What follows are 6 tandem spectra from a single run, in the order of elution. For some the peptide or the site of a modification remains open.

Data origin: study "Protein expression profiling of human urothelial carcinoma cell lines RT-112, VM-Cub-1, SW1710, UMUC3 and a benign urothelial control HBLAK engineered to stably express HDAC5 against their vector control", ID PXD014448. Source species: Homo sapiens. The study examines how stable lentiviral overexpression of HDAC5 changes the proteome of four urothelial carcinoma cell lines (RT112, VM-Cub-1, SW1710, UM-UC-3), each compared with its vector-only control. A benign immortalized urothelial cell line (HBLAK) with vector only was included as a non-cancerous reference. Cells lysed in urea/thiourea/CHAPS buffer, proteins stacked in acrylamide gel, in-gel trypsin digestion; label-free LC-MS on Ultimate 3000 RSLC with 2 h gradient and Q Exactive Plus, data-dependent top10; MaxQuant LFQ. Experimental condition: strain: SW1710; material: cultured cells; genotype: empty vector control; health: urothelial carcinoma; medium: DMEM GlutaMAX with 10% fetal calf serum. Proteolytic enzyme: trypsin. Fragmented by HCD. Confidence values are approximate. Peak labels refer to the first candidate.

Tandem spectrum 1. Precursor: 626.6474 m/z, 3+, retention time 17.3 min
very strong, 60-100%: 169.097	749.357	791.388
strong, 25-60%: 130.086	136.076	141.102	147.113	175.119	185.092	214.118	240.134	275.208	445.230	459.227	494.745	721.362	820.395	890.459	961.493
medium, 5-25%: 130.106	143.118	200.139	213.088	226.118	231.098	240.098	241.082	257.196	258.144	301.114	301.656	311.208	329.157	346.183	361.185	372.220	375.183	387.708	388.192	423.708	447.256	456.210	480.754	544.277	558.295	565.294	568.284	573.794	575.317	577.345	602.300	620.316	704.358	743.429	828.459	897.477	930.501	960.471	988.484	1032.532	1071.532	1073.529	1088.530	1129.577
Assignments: no ion series assigned
What it could be: unidentified
Observed mass: 1876.920 Da

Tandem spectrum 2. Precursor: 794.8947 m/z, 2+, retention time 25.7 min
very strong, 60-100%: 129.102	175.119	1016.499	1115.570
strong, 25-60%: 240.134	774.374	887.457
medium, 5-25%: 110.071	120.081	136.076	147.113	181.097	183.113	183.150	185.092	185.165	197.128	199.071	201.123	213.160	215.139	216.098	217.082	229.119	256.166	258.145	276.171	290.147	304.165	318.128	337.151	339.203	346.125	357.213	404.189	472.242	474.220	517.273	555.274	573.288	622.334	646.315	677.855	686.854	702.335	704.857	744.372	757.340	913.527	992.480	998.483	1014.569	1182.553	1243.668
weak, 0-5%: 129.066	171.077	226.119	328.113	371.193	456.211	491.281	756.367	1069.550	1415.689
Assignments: 175.119 (y1); 290.147 (y2); 404.189 (y3); 517.273 (y4); 646.315 (y5); 774.374 (y6); 887.457 (y7); 1016.499 (y8); 1115.570 (y9); 1243.668 (y10); 622.334 (y10++); 686.854 (y11++); 744.372 (y12++); 217.082 (b2); 346.125 (b3); 474.220 (b4); 573.288 (b5); 702.335 (b6); 472.242 (b8++); 756.367 (y6-H2O); 757.340 (y6-NH3); 998.483 (y8-H2O); 677.855 (y11-H2O++); 199.071 (b2-H2O); 328.113 (b3-H2O); 456.211 (b4-H2O); 555.274 (b5-H2O); 318.128 (a3); 201.123 (internal-VE-CO); 229.119 (internal-VE); 240.134 (internal-EK-H2O); 258.145 (internal-EK); 339.203 (internal-EKV-H2O); 357.213 (internal-EKV); 371.193 (internal-ELQ)
What it could be: {"TN[+0.9840]EKVELQELNDR": "99%"}
Observed mass: 1587.775 Da

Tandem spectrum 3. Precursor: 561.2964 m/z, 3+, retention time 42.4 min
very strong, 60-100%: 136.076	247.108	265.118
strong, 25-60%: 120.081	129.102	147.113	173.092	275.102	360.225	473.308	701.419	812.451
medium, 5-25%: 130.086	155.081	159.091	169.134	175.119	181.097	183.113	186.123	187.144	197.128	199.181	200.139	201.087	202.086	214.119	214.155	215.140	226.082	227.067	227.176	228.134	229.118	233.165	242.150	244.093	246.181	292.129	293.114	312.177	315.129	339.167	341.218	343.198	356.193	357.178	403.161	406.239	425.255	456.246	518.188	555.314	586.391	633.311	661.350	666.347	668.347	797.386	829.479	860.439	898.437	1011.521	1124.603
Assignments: 147.113 (y1); 228.134 (b2); 341.218 (b3); 456.246 (b4); 668.347 (b11++); 129.102 (y1-H2O); 130.086 (y1-NH3); 200.139 (a2)
What it could be: {"LNIDKISEH[+57.0215]VEEAK": "30%", "something else": "70%"}
Observed mass: 1680.867 Da

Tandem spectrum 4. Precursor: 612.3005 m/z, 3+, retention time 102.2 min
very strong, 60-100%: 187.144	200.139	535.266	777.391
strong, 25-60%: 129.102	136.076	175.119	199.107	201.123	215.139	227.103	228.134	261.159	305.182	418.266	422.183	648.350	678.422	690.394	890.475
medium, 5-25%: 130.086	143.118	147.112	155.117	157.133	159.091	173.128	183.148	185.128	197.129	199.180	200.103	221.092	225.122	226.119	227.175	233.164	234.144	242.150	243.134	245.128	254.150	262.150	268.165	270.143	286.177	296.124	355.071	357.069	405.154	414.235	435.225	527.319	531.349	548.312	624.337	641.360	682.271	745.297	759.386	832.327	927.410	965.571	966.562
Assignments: 175.119 (y1); 262.150 (y2); 422.183 (y3); 535.266 (y4); 648.350 (y5); 777.391 (y6); 890.475 (y7); 228.134 (b2); 745.297 (b7); 832.327 (b8); 245.128 (y2-NH3); 405.154 (y3-NH3); 759.386 (y6-H2O); 927.410 (b9-H2O); 200.139 (a2)
What it could be: {"[+57.0215]-GLGTDEDSLIEIIC[+57.0215]SR": "70%", "something else": "30%"}
Observed mass: 1833.880 Da

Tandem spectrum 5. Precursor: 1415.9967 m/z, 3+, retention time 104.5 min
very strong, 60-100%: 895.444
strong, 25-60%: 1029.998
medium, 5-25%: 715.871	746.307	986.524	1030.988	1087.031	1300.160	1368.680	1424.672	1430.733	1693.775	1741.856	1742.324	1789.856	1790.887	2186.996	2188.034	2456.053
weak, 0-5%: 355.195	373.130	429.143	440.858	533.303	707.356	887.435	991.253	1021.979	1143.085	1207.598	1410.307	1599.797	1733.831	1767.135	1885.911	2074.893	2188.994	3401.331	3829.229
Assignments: 986.524 (y9); 1430.733 (y13); 715.871 (y13++); 1789.856 (y16); 895.444 (y16++); 1029.998 (y19++); 1143.085 (y21++); 1300.160 (y23++); 1368.680 (y24++); 1693.775 (y29++); 1742.324 (y30++); 2074.893 (b18); 707.356 (y13-NH3++); 1733.831 (y30-NH3++); 746.307 (b8-NH3); 1410.307 (precursor-NH3+++)
What it could be: {"SNTGGQAFPQ[+0.9840]C[+57.0215]VFDHWQILPGDPFDNSSRPSQVVAETR": "45%", "SN[+0.9840]TGGQAFPQC[+57.0215]VFDHWQILPGDPFDNSSRPSQVVAETR": "30%", "SNTGGQAFPQC[+57.0215]VFDHWQILPGDPFDNSSRPSQVVAETR isolated at M+1": "5%", "SNTGGQ[+0.9840]AFPQC[+57.0215]VFDHWQILPGDPFDNSSRPSQVVAETR": "5%", "something else": "15%"}
Protein: Elongation factor 2 (EEF2, P13639)
Observed mass: 4244.968 Da

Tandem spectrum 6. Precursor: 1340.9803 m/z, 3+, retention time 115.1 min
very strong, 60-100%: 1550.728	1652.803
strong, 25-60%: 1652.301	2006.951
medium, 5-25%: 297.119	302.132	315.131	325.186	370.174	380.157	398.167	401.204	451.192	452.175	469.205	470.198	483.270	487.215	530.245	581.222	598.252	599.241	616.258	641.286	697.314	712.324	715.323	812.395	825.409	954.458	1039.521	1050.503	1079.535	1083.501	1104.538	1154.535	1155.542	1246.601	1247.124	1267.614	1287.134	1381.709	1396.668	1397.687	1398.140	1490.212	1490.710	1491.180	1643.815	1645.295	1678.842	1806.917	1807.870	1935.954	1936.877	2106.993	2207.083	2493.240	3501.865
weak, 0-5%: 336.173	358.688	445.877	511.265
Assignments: 641.286 (y5); 712.324 (y6); 825.409 (y7); 954.458 (y8); 1083.501 (y9); 1154.535 (y10); 1267.614 (y11); 1396.668 (y12); 1550.728 (y14); 1678.842 (y15); 1806.917 (y16); 1935.954 (y17); 2006.951 (y18); 2207.083 (y20); 1246.601 (y23++); 1490.212 (y27++); 1652.301 (y30++); 315.131 (b3); 487.215 (b5); 616.258 (b6); 715.323 (b7); 1039.521 (b10); 1643.815 (y30-NH3++); 297.119 (b3-H2O); 398.167 (b4-H2O); 469.205 (b5-H2O); 598.252 (b6-H2O); 599.241 (b6-NH3); 697.314 (b7-H2O); 1645.295 (b31-NH3++); 302.132 (internal-TAE); 325.186 (internal-PNL); 401.204 (internal-TAEV); 511.265 (internal-PNLW); 1155.542 (y10 M+1); 1490.710 (y27++ M+1); 1652.803 (y30++ M+1)
What it could be: {"EGQTAEVPNLWSVDGEVTVAEQKPGEIAEELASSYER isolated at M+3": "85%", "EGQTAEVPNLWSVDGEVTVAEQ[+0.9840]KPGEIAEELASSYER isolated at M+2": "10%"}
Protein: Sorting nexin-29 (SNX29, Q8TEQ0)
Observed mass: 4019.919 Da (M+3 peak)